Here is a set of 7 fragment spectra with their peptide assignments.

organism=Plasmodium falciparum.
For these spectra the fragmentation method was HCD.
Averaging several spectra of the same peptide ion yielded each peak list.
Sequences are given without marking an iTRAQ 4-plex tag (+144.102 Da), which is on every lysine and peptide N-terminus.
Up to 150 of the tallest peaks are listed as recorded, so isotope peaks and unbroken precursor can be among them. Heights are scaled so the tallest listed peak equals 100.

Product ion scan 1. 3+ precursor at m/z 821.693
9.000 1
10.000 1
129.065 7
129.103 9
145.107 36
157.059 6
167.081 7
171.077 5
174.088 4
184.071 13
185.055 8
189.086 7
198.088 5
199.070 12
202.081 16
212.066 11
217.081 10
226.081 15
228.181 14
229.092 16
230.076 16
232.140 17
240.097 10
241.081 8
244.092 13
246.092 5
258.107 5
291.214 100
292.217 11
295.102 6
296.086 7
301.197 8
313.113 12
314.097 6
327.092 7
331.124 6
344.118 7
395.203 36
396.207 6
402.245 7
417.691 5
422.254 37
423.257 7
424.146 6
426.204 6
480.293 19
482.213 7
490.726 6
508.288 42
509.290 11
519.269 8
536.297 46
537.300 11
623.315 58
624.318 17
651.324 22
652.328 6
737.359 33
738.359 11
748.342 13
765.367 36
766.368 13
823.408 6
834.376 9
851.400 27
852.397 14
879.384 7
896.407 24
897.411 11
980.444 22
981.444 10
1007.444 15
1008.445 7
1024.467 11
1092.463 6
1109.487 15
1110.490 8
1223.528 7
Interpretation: SYLDNNEENSEQMNDNMK
P(correct): 99%
Mods: only the fixed ones
Ions assigned: 145.107 intact tag | 174.088 int NS-28 | 184.071 int NS-18 | 189.086 int SE-28 | 199.070 int SE-18 | 202.081 int NS | 217.081 int SE | 226.081 int NE-18 | 229.092 int NN | 230.076 int DN | 232.140 b1 | 240.097 int EQ-18 | 244.092 int NE | 246.092 int MN | 258.107 int EQ | 291.214 y1 | 292.217 y1 isotope | 313.113 int ENS-18 | 331.124 int ENS | 344.118 int DNN | 395.203 b2 | 396.207 b2 isotope | 422.254 y2 | 423.257 y2 isotope | 480.293 a3 | 508.288 b3 | 509.290 b3 isotope | 519.269 y3-17 | 536.297 y3 | 537.300 y3 isotope | 623.315 b4 | 624.318 b4 isotope | 651.324 y4 | 652.328 y4 isotope | 737.359 b5 | 738.359 b5 isotope | 748.342 y5-17 | 765.367 y5 | 766.368 y5 isotope | 823.408 a6 | 834.376 b6-17 | 851.400 b6 | 852.397 b6 isotope | 879.384 y6-17 | 896.407 y6 | 897.411 y6 isotope | 980.444 b7 | 981.444 b7 isotope | 1007.444 y7-17 | 1008.445 y7-17 isotope | 1024.467 y7 | 1092.463 b8-17 | 1109.487 b8 | 1110.490 b8 isotope | 1223.528 b9

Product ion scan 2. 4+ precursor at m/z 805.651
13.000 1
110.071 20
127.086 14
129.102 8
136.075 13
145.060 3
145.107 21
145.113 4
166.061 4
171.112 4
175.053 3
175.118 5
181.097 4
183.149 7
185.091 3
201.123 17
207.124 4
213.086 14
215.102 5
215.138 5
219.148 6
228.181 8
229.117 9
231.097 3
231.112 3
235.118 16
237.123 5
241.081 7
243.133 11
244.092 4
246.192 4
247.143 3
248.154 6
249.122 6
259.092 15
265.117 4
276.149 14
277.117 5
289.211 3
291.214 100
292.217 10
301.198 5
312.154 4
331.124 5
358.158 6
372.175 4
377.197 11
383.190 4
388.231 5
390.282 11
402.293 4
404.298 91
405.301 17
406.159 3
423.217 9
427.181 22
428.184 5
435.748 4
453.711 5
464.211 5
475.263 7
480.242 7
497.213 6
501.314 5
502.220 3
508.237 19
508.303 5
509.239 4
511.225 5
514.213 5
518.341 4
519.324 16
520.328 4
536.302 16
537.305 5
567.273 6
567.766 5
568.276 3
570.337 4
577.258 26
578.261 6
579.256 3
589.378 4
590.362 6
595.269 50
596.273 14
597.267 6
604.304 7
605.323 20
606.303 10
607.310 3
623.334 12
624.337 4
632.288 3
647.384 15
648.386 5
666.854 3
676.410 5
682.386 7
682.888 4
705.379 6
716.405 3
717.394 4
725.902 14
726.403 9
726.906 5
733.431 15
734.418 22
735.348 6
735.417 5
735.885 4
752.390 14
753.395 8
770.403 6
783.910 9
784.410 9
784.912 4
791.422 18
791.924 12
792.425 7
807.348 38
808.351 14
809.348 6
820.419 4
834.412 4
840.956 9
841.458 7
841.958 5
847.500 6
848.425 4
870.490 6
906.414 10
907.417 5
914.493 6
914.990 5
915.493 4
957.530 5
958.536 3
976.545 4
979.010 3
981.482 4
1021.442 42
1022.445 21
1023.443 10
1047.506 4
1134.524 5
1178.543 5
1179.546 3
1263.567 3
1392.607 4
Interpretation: MTMSPDVDLEEFVMSKDELSGADIK
P(correct): 99%
Mods: only the fixed ones
Ions assigned: 145.060 int SG | 145.107 intact tag | 185.091 int SP | 201.123 int LS | 213.086 int PD | 215.102 int DV | 215.138 int LE-28 | 219.148 int FV-28 | 229.117 int DL | 231.097 int EE-28 | 231.112 int VM | 241.081 int EE-18 | 243.133 int LE | 244.092 int GAD | 247.143 int FV | 248.154 a1 | 249.122 int EF-28 | 259.092 int EE | 276.149 b1 | 277.117 int EF | 291.214 y1 | 292.217 y1 isotope | 312.154 int PDV | 331.124 int SGAD | 358.158 int DLE | 372.175 int LEE | 377.197 b2 | 388.231 int KD | 404.298 y2 | 405.301 y2 isotope | 406.159 int EEF | 427.181 int PDVD | 428.184 int PDVD isotope | 475.263 int SKD | 480.242 a3 | 501.314 y3-18 | 508.237 b3 | 509.239 b3 isotope | 519.324 y3 | 520.328 y3 isotope | 567.273 a4 | 568.276 a4 isotope | 577.258 b4-18 | 578.261 b4-18 isotope | 579.256 b4-18 2nd isotope | 590.362 y4 | 595.269 b4 | 596.273 b4 isotope | 597.267 b4 2nd isotope | 604.304 int SKDE | 606.303 int MSKD | 607.310 int MSKD isotope | 647.384 y5 | 648.386 y5 isotope | 682.386 y10^2 | 682.888 y10^2 isotope | 716.405 y6-18 | 717.394 y6-17 | 725.902 y11^2 | 726.403 y11^2 isotope | 726.906 y11^2 2nd isotope | 734.418 y6 | 735.417 y6 isotope | 791.422 y12^2 | 791.924 y12^2 isotope | 792.425 y12^2 2nd isotope | 807.348 b6 | 808.351 b6 isotope | 809.348 b6 2nd isotope | 840.956 y13^2 | 841.458 y13^2 isotope | 841.958 y13^2 2nd isotope | 847.500 y7 | 906.414 b7 | 907.417 b7 isotope | 914.493 y14^2 | 914.990 y14^2 isotope | 915.493 y14^2 2nd isotope | 976.545 y8 | 979.010 y15^2 | 1021.442 b8 | 1022.445 b8 isotope | 1023.443 b8 2nd isotope | 1134.524 b9 | 1178.543 b18-17^2 | 1263.567 b10 | 1392.607 b11

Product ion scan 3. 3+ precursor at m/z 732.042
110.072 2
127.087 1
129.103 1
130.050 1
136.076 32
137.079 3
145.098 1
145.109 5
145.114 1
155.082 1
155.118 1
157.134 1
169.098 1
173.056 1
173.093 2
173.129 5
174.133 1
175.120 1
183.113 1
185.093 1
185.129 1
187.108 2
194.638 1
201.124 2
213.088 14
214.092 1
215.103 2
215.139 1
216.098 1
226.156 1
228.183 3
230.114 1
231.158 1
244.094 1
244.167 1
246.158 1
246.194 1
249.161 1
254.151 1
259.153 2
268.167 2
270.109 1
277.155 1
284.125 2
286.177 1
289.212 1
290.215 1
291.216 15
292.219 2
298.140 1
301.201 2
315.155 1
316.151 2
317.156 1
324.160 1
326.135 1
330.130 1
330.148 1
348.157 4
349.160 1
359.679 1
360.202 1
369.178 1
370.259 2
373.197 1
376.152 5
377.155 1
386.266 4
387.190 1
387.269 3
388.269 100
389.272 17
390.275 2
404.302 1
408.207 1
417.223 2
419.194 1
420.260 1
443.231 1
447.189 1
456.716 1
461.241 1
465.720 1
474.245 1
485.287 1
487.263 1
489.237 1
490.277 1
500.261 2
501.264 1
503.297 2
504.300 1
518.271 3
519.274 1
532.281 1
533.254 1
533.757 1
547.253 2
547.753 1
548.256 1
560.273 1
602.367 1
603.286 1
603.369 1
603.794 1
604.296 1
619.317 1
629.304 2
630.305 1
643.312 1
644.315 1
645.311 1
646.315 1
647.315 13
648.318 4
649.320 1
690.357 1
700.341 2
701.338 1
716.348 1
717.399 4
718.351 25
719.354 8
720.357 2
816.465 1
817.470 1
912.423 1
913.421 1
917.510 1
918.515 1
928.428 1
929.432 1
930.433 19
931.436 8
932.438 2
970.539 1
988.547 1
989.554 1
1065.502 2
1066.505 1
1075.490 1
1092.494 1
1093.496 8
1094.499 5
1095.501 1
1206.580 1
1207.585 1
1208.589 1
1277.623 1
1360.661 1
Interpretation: NTGTEAPDYLATVDVDPK
P(correct): 99%
Mods: only the fixed ones
Ions assigned: 136.076 imm Y | 137.079 imm Y isotope | 145.098 int AT-28 | 145.109 intact tag | 155.082 int AT-18 | 157.134 int LA-28 | 169.098 int AP | 173.093 int AT | 173.129 int TV-28 | 174.133 int TV-28 isotope | 183.113 int TV-18 | 185.093 int PD-28 | 185.129 int LA | 187.108 int VD-28 | 194.638 y2^2 | 201.124 int TV | 213.088 int PD | 214.092 int PD isotope | 215.103 int VD | 231.158 a1 | 249.161 int YL-28 | 259.153 b1 | 268.167 int LAT-18 | 277.155 int YL | 284.125 int APD | 286.177 int LAT | 291.216 y1 | 292.219 y1 isotope | 298.140 int EAP | 316.151 int TVD | 317.156 int TVD isotope | 330.130 int DVD | 360.202 b2 | 370.259 y2-18 | 376.152 int PDY | 377.155 int PDY isotope | 387.190 int ATVD | 388.269 y2 | 389.272 y2 isotope | 390.275 y2 2nd isotope | 417.223 b3 | 447.189 int APDY | 485.287 y3-18 | 489.237 int PDYL | 490.277 a4 | 500.261 b4-18 | 501.264 b4-18 isotope | 503.297 y3 | 504.300 y3 isotope | 518.271 b4 | 519.274 b4 isotope | 560.273 int PDYLA | 602.367 y4 | 603.369 y4 isotope | 619.317 a5 | 629.304 b5-18 | 630.305 b5-18 isotope | 647.315 b5 | 648.318 b5 isotope | 649.320 b5 2nd isotope | 690.357 a6 | 700.341 b6-18 | 701.338 b6-18 isotope | 717.399 y5 | 718.351 b6 | 719.354 b6 isotope | 720.357 b6 2nd isotope | 816.465 y6 | 817.470 y6 isotope | 912.423 b8-18 | 913.421 b8-18 isotope | 917.510 y7 | 918.515 y7 isotope | 930.433 b8 | 931.436 b8 isotope | 932.438 b8 2nd isotope | 970.539 y8-18 | 988.547 y8 | 989.554 y8 isotope | 1065.502 a9 | 1066.505 a9 isotope | 1075.490 b9-18 | 1093.496 b9 | 1094.499 b9 isotope | 1095.501 b9 2nd isotope | 1206.580 b10 | 1207.585 b10 isotope | 1208.589 b10 2nd isotope | 1277.623 b11 | 1360.661 b12-18

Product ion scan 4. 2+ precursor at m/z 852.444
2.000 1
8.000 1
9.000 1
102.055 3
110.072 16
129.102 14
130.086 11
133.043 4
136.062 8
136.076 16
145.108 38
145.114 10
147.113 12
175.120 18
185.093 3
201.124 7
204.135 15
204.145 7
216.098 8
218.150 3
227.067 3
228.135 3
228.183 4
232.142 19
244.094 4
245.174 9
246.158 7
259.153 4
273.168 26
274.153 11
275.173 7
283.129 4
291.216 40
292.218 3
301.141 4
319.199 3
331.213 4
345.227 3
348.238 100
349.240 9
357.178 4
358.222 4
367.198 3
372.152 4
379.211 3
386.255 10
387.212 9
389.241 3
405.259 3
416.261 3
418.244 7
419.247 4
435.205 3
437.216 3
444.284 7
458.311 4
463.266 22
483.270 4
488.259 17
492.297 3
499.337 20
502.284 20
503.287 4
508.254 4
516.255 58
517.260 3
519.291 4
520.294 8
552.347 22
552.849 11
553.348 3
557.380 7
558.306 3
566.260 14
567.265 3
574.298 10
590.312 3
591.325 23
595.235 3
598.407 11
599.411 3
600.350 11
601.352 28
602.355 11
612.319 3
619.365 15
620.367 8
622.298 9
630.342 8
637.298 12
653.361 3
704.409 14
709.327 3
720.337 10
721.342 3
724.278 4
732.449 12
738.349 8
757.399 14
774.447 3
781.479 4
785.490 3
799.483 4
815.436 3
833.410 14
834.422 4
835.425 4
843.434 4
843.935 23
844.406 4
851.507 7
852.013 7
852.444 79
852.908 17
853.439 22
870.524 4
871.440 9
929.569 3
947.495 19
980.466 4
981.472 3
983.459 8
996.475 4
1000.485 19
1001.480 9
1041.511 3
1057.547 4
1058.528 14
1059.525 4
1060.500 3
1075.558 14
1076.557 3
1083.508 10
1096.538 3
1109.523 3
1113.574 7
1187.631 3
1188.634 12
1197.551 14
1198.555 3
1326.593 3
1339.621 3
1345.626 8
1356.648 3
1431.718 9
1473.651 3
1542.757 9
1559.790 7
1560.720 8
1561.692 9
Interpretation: QNEIQNEIQDGK
P(correct): 99%
Mods: only the fixed ones
Ions assigned: 102.055 imm E | 145.108 intact tag | 216.098 int NE-28 | 244.094 int NE | 245.174 a1 | 273.168 b1 | 291.216 y1 | 292.218 y1 isotope | 331.213 y2-17 | 348.238 y2 | 349.240 y2 isotope | 357.178 int NEI | 372.152 int QNE | 387.212 b2 | 463.266 y3 | 488.259 a3 | 516.255 b3 | 517.260 b3 isotope | 574.298 y4-17 | 591.325 y4 | 612.319 b4-17 | 704.409 y5 | 757.399 b5 | 815.436 y6-18 | 843.434 precursor-18^2 | 843.935 precursor-17^2 | 852.444 precursor^2 | 871.440 b6 | 947.495 y7 | 983.459 b7-17 | 1000.485 b7 | 1001.480 b7 isotope | 1057.547 y8-18 | 1058.528 y8-17 | 1059.525 y8-17 isotope | 1075.558 y8 | 1076.557 y8 isotope | 1096.538 b8-17 | 1113.574 b8 | 1188.634 y9 | 1339.621 b10-17 | 1356.648 b10 | 1431.718 y11

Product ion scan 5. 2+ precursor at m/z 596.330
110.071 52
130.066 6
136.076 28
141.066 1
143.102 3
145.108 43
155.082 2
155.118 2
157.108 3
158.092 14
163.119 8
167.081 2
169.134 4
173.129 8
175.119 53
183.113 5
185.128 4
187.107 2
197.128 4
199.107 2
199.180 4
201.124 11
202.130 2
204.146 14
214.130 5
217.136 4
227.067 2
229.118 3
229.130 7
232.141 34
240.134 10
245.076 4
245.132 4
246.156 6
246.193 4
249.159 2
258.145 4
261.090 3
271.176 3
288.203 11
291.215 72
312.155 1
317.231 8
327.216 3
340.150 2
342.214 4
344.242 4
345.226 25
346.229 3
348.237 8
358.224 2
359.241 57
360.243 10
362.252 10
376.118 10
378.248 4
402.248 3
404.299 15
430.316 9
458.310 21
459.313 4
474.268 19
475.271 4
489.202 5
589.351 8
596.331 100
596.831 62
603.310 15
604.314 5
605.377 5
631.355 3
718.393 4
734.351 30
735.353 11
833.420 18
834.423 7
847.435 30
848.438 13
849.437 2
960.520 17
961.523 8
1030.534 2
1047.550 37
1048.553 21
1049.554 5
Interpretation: SILMEDLAR
P(correct): 99%
Mods: only the fixed ones
Ions assigned: 145.108 intact tag | 157.108 y1-18 | 158.092 y1-17 | 175.119 y1 | 185.128 int LA | 201.124 int DL-28 | 202.130 int DL-28 isotope | 204.146 a1 | 217.136 int LM-28 | 227.067 int ED-18 | 229.118 int DL | 229.130 y2-17 | 232.141 b1 | 245.076 int ED | 245.132 int LM | 246.156 y2 | 261.090 int ME | 317.231 a2 | 327.216 b2-18 | 342.214 y3-17 | 345.226 b2 | 346.229 b2 isotope | 359.241 y3 | 360.243 y3 isotope | 376.118 int MED | 430.316 a3 | 458.310 b3 | 459.313 b3 isotope | 474.268 y4 | 475.271 y4 isotope | 489.202 int LMED | 589.351 b4 | 596.331 precursor^2 | 596.831 precursor^2 isotope | 603.310 y5 | 604.314 y5 isotope | 718.393 b5 | 734.351 y6 | 735.353 y6 isotope | 833.420 b6 | 834.423 b6 isotope | 847.435 y7 | 848.438 y7 isotope | 849.437 y7 2nd isotope | 960.520 y8 | 961.523 y8 isotope

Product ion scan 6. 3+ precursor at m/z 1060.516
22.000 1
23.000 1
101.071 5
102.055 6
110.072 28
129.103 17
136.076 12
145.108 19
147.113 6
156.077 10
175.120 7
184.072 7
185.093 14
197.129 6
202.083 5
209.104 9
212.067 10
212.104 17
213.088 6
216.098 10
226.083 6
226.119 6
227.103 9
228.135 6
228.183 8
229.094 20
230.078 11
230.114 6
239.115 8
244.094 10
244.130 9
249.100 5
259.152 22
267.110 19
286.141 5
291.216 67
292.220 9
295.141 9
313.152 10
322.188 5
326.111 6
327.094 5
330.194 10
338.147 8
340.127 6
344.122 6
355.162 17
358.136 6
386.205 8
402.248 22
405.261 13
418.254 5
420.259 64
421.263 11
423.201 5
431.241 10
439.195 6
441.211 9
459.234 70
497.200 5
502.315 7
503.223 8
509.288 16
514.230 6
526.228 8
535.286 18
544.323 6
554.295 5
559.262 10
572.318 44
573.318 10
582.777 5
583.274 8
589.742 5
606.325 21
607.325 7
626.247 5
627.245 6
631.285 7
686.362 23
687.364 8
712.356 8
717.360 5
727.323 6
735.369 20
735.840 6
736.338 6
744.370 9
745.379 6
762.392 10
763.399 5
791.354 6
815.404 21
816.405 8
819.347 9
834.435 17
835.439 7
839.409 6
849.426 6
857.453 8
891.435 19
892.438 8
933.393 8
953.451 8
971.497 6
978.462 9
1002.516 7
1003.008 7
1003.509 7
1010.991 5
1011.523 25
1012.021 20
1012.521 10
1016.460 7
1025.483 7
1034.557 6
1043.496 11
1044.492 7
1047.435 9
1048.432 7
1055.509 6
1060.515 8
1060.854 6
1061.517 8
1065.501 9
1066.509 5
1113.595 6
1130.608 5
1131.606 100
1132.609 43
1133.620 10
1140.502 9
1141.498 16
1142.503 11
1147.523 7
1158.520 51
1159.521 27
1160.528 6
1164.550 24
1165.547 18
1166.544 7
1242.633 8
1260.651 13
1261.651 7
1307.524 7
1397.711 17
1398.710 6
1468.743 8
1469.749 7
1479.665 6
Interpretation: NAEINENNDPNTQLAHEPSIVEADEK
P(correct): 99%
Mods: only the fixed ones
Ions assigned: 101.071 imm Q | 102.055 imm E | 110.072 imm H | 145.108 intact tag | 185.093 int PS | 202.083 int ND-28 | 209.104 int AH | 212.104 int PN | 213.088 int DP | 216.098 int NT | 226.083 int NE-18 | 227.103 int EP | 228.135 int IN | 229.094 int NN | 230.078 int ND | 230.114 int TQ | 239.115 int HE-28 | 244.094 int NE | 249.100 int HE-18 | 259.152 b1 | 267.110 int HE | 291.216 y1 | 292.220 y1 isotope | 295.141 int PNT-18 | 313.152 int PNT | 322.188 int LAH | 330.194 b2 | 338.147 int AHE | 340.127 int NEN-18 | 344.122 int NND | 358.136 int NEN | 402.248 y2-18 | 420.259 y2 | 421.263 y2 isotope | 431.241 a3 | 441.211 int PNTQ | 459.234 b3 | 535.286 y3 | 544.323 a4 | 554.295 int PNTQL | 572.318 b4 | 573.318 b4 isotope | 606.325 y4 | 607.325 y4 isotope | 686.362 b5 | 687.364 b5 isotope | 717.360 y5-18 | 735.369 y5 | 815.404 b6 | 816.405 b6 isotope | 834.435 y6 | 835.439 y6 isotope | 1002.516 y17-18^2 | 1003.008 y17-18^2 isotope | 1003.509 y17-18^2 2nd isotope | 1011.523 y17^2 | 1012.021 y17^2 isotope | 1012.521 y17^2 2nd isotope | 1016.460 b17-17^2 | 1025.483 b8-18 | 1034.557 y8 | 1043.496 b8 | 1044.492 b8 isotope | 1060.515 precursor^3 | 1060.854 precursor^3 isotope | 1113.595 y9-18 | 1131.606 y9 | 1132.609 y9 isotope | 1133.620 y9 2nd isotope | 1140.502 b9-18 | 1141.498 b9-17 | 1142.503 b9-17 isotope | 1158.520 b9 | 1159.521 b9 isotope | 1160.528 b9 2nd isotope | 1164.550 b20-18^2 | 1242.633 y10-18 | 1260.651 y10 | 1261.651 y10 isotope | 1397.711 y11 | 1398.710 y11 isotope | 1468.743 y12 | 1469.749 y12 isotope

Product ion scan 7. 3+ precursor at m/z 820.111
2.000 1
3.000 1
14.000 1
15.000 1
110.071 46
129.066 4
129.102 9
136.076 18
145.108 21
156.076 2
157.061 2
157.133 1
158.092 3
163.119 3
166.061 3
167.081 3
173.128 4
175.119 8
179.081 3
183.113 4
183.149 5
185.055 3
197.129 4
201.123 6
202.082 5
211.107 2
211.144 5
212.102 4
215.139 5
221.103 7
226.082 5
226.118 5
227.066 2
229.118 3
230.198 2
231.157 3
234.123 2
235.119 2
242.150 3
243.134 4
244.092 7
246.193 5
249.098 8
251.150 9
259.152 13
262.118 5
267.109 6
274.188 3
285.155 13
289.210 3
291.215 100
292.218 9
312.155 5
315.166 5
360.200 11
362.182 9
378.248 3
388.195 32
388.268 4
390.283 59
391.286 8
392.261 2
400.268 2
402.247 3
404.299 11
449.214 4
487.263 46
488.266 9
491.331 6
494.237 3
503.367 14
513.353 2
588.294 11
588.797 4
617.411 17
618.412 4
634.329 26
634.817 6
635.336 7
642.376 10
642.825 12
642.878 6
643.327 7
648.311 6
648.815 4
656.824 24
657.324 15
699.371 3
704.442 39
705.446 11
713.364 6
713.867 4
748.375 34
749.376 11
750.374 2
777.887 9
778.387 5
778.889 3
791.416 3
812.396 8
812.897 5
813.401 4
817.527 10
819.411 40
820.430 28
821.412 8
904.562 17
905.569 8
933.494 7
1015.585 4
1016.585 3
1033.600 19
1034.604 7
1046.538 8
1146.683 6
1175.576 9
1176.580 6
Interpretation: NEVFNALNEHLESISNIVK
P(correct): 99%
Mods: only the fixed ones
Ions assigned: 110.071 imm H | 145.108 intact tag | 173.128 int SI-28 | 183.113 int SI-18 | 201.123 int SI | 202.082 int SN | 211.107 int EV-18 | 215.139 int LE-28 | 226.082 int NE-18 | 229.118 int EV | 231.157 a1 | 234.123 int FN-28 | 243.134 int LE | 244.092 int NE | 249.098 int EH-18 | 251.150 int HL | 259.152 b1 | 262.118 int FN | 267.109 int EH | 274.188 y1-17 | 291.215 y1 | 292.218 y1 isotope | 315.166 int ISN | 360.200 a2 | 388.195 b2 | 390.283 y2 | 391.286 y2 isotope | 487.263 b3 | 488.266 b3 isotope | 494.237 int LNEH | 503.367 y3 | 617.411 y4 | 618.412 y4 isotope | 634.329 b4 | 635.336 b4 isotope | 642.376 y10^2 | 642.878 y10^2 isotope | 648.311 b10-17^2 | 648.815 b10-17^2 isotope | 656.824 b10^2 | 657.324 b10^2 isotope | 704.442 y5 | 705.446 y5 isotope | 713.364 b11^2 | 713.867 b11^2 isotope | 748.375 b5 | 749.376 b5 isotope | 750.374 b5 2nd isotope | 777.887 b12^2 | 778.387 b12^2 isotope | 778.889 b12^2 2nd isotope | 812.396 b13-18^2 | 812.897 b13-18^2 isotope | 813.401 b13-18^2 2nd isotope | 817.527 y6 | 904.562 y7 | 905.569 y7 isotope | 1015.585 y8-18 | 1016.585 y8-18 isotope | 1033.600 y8 | 1034.604 y8 isotope | 1046.538 b8 | 1146.683 y9 | 1175.576 b9 | 1176.580 b9 isotope